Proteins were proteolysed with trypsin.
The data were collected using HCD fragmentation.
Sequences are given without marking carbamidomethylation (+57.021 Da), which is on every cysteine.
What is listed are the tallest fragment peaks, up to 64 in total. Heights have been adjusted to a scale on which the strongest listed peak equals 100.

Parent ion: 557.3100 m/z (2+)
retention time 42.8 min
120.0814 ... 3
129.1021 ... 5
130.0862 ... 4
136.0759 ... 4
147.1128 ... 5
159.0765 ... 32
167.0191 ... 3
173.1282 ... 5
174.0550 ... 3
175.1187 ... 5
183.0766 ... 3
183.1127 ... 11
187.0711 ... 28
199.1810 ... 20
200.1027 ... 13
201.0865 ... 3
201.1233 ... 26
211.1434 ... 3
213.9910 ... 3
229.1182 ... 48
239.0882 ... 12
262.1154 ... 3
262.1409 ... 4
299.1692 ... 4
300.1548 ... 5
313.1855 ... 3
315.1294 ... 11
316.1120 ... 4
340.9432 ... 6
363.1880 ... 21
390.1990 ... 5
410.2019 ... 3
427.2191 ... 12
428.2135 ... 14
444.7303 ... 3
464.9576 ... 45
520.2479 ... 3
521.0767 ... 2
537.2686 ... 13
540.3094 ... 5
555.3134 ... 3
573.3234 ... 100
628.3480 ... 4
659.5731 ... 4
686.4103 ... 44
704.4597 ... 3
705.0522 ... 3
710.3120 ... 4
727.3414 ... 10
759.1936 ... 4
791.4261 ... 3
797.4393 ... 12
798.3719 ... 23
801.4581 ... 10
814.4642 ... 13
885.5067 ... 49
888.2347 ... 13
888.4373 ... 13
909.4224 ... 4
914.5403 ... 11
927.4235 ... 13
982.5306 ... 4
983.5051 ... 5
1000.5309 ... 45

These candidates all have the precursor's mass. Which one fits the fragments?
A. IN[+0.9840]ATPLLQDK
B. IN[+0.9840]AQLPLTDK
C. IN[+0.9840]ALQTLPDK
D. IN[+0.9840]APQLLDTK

Select B (IN[+0.9840]AQLPLTDK).

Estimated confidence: 99%
Peak identities:
147.1128: y1+
262.1409: y2+
363.1880: y3+
573.3234: y5+
686.4103: y6+
814.4642: y7+
885.5067: y8+
1000.5309: y9+
229.1182: b2+
300.1548: b3+
428.2135: b4+
129.1021: y1-H2O+
130.0862: y1-NH3+
555.3134: y5-H2O+
797.4393: y7-NH3+
982.5306: y9-H2O+
983.5051: y9-NH3+
410.2019: b4-H2O+
201.1233: a2+
159.0765: N[+0.9840]A-CO internal
187.0711: N[+0.9840]A internal
200.1027: AQ internal
211.1434: LP internal
313.1855: AQL internal
315.1294: N[+0.9840]AQ internal
427.2191: PLTD internal